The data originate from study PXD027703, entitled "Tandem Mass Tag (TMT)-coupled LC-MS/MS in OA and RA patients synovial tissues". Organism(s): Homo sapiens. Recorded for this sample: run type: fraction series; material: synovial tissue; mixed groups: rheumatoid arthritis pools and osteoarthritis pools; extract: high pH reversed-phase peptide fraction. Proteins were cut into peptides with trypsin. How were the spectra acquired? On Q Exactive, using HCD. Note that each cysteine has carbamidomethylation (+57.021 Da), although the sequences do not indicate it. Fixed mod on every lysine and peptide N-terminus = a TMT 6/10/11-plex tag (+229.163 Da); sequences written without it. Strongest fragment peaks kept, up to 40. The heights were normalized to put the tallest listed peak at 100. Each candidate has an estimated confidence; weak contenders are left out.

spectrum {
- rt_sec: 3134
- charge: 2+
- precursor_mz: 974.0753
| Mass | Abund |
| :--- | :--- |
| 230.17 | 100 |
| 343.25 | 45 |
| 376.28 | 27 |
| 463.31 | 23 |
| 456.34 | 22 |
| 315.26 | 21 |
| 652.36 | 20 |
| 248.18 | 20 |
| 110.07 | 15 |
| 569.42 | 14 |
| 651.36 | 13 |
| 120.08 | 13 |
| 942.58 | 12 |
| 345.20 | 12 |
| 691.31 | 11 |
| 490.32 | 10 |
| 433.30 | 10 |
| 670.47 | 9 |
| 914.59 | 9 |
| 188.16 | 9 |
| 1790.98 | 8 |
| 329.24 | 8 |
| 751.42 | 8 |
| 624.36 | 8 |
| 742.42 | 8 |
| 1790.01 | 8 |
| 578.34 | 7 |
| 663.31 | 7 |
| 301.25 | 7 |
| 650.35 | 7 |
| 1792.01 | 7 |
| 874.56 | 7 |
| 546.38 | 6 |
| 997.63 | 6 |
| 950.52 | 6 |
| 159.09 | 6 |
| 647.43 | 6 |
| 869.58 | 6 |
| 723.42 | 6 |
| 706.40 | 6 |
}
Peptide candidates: {"LLLTAQQMLQDSK": "confident, 99%"}
Mods: only the fixed ones
Calculated mass: 1946.1276 Da
Bonds covered: 10 of 12
Taxon: Homo sapiens
Precursor neutral mass: 1946.136 Da
Peak labels: [(376.28, "y1+"), (463.31, "y2+"), (578.34, "y3+"), (706.40, "y4+"), (950.52, "y6+"), (343.25, "b1+"), (456.34, "b2+"), (569.42, "b3+"), (670.47, "b4+"), (869.58, "b6+"), (997.63, "b7+"), (315.26, "a1+"), (230.17, "cleaved tag")]